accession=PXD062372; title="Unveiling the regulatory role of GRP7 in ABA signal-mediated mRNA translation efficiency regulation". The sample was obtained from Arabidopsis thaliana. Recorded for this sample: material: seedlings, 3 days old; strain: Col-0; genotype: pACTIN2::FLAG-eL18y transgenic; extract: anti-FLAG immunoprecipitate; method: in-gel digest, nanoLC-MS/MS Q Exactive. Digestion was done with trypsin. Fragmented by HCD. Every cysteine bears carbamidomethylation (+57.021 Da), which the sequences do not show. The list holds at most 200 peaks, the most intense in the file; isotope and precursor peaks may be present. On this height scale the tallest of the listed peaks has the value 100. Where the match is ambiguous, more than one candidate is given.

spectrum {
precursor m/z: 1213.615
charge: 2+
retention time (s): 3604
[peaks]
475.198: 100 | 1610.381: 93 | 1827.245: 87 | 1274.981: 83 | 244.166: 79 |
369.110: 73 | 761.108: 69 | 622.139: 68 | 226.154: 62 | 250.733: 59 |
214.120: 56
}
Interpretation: VNNM(ox)VLFDQATYDKLLTEAPK
Conf.: tentative
Observed mass: 2425.215 Da
Peak assignments:
214.120 → b(2)
226.154 → y(2)-H2O
244.166 → y(2)
475.198 → b(4)